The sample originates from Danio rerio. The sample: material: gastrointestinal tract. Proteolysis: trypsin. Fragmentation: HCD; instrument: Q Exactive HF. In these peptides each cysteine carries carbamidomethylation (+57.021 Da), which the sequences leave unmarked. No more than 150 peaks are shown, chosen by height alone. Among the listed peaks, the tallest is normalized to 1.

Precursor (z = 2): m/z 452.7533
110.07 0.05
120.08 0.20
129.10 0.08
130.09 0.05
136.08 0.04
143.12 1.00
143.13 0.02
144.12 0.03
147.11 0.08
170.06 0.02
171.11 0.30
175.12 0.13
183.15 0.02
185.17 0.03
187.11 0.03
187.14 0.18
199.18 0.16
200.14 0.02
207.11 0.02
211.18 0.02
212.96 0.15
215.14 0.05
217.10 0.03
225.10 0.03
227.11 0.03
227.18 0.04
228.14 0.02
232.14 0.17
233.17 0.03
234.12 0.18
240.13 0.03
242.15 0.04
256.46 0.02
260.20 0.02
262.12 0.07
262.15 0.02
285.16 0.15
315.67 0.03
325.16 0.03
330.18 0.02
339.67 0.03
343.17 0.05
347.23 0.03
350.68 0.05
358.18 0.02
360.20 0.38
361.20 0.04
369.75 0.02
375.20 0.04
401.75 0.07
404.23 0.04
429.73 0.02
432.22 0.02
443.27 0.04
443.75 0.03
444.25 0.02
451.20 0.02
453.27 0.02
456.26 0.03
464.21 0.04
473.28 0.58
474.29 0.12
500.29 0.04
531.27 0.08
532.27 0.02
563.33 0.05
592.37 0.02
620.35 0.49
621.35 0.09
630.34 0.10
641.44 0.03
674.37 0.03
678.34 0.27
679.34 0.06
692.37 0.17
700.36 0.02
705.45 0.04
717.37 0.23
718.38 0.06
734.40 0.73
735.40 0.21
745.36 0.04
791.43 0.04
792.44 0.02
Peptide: GLNFLQGR
Posterior probability: 0.99
Mods: none; Chemical formula: C40H65N13O11; Calculated mass: 903.4926 Da; Precursor error: -0.7 ppm; Explained intensity: 67%; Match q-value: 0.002; Protein: Ferroptosis suppressor protein 1 (aifm2, E7FFC4); Taxon: Danio rerio; Measured neutral mass: 903.492 Da; Peptide ends: one end was not made by the enzyme
Marked peaks: {"120.08": "immonium F", "143.12": "a2", "144.12": "a2 isotope", "171.11": "b2", "175.12": "y1", "200.14": "int. LN-CO", "228.14": "int. LN", "232.14": "y2", "234.12": "int. NF-CO", "242.15": "int. LQ", "262.12": "int. NF", "285.16": "b3", "343.17": "y3-NH3", "360.20": "y3", "361.20": "y3 isotope", "375.20": "int. LNF", "404.23": "a4", "432.22": "b4", "443.75": "parent-H2O^2", "444.25": "parent-H2O^2 isotope", "456.26": "y4-NH3", "473.28": "y4", "474.29": "y4 isotope", "620.35": "y5", "621.35": "y5 isotope", "717.37": "y6-NH3", "718.38": "y6-NH3 isotope", "734.40": "y6", "735.40": "y6 isotope"}